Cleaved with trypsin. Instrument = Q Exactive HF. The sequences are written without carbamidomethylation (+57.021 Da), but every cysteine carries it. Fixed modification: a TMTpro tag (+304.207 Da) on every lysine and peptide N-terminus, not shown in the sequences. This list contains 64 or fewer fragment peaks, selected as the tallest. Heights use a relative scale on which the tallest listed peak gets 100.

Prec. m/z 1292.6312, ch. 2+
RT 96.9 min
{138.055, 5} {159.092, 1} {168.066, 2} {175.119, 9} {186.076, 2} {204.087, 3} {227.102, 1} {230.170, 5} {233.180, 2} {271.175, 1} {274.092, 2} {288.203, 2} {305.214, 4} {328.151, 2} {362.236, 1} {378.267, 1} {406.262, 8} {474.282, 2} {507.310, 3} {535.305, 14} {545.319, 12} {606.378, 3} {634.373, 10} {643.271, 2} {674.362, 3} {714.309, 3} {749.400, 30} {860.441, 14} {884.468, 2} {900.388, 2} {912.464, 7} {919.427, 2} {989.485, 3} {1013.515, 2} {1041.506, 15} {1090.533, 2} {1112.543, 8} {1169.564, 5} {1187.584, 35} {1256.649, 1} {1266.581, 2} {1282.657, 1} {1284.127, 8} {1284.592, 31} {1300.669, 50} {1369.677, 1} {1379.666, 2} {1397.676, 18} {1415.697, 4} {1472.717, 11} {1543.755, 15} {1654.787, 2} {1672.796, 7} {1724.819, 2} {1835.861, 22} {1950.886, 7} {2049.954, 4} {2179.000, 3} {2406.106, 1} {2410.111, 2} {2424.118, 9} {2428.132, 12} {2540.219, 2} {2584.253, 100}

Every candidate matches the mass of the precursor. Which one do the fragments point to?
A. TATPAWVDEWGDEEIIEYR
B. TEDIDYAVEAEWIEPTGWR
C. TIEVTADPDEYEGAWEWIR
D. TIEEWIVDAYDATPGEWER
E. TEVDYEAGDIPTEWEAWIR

Select E (TEVDYEAGDIPTEWEAWIR). b and y ions with a match: 4 for A, 10 for B, 8 for C, 4 for D and 29 for E.

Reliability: 0.99
Labelled peaks:
| m/z | ion |
|---|---|
| 159.092 | imm. W |
| 175.119 | y1 |
| 271.175 | y2-NH3 |
| 288.203 | y2 |
| 305.214 | intact tag |
| 328.151 | internal PTE |
| 378.267 | a1 |
| 406.262 | b1 |
| 474.282 | y3 |
| 507.310 | a2 |
| 535.305 | b2 |
| 545.319 | y4 |
| 606.378 | a3 |
| 634.373 | b3 |
| 643.271 | internal PTEWE |
| 674.362 | y5 |
| 714.309 | internal PTEWEA |
| 749.400 | b4 |
| 860.441 | y6 |
| 884.468 | a5 |
| 912.464 | b5 |
| 989.485 | y7 |
| 1013.515 | a6 |
| 1041.506 | b6 |
| 1090.533 | y8 |
| 1112.543 | b7 |
| 1169.564 | b8 |
| 1187.584 | y9 |
| 1266.581 | b9-H2O |
| 1282.657 | y10-H2O |
| 1284.127 | prec-NH3++ |
| 1284.592 | b9 |
| 1300.669 | y10 |
| 1369.677 | a10 |
| 1379.666 | b10-H2O |
| 1397.676 | b10 |
| 1415.697 | y11 |
| 1472.717 | y12 |
| 1543.755 | y13 |
| 1654.787 | y14-H2O |
| 1672.796 | y14 |
| 1724.819 | b13 |
| 1835.861 | y15 |
| 1950.886 | y16 |
| 2049.954 | y17 |
| 2179.000 | y18 |
| 2584.253 | prec |